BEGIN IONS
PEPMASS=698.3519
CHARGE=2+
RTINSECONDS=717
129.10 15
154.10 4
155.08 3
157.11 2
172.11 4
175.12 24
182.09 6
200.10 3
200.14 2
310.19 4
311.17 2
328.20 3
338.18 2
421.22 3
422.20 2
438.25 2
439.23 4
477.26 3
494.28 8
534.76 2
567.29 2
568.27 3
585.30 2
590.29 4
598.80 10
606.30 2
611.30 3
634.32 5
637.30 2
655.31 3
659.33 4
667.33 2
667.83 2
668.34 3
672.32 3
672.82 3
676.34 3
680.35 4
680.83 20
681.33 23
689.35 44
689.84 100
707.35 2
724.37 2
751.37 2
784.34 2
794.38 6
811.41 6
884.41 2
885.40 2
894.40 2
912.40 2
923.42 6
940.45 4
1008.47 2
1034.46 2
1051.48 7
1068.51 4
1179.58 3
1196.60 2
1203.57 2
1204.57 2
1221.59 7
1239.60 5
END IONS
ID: QAKQESTEYRR
How sure: 99%
PTMs: none; Matched intensity: 72%; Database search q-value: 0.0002; Precursor neutral mass: 1394.689 Da; Stretches of unproven order: T7-E8, Y9-R10
Fragment assignments:
- 157.11: y(1)-H2O
- 172.11: a(2)
- 175.12: y(1)
- 182.09: b(2)-H2O
- 200.10: b(2)
- 200.14: int(AK)
- 310.19: b(3)-H2O
- 328.20: b(3)
- 438.25: b(4)-H2O
- 439.23: b(4)-NH3
- 477.26: y(3)-NH3
- 494.28: y(3)
- 534.76: y(8)++
- 567.29: b(5)-H2O
- 568.27: b(5)-NH3
- 585.30: b(5)
- 590.29: y(9)-NH3++
- 598.80: y(9)++
- 606.30: y(4)-NH3
- 611.30: b(10)++
- 634.32: y(10)++
- 655.31: b(6)-NH3
- 689.35: prec-H2O++
- 689.84: prec-NH3++
- 707.35: y(5)-NH3
- 724.37: y(5)
- 794.38: y(6)-NH3
- 811.41: y(6)
- 884.41: b(8)-H2O
- 885.40: b(8)-NH3
- 923.42: y(7)-NH3
- 940.45: y(7)
- 1051.48: y(8)-NH3
- 1068.51: y(8)
- 1179.58: y(9)-NH3
- 1196.60: y(9)
- 1203.57: b(10)-H2O
- 1204.57: b(10)-H2O isotope
- 1221.59: b(10)

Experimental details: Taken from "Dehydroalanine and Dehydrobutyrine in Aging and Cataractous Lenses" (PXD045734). Sample: Homo sapiens. The sample: material: lens fiber cells; extract: urea-insoluble fraction. The protein sample was treated with trypsin for digestion. MS instrument: Q Exactive | fragmentation: HCD.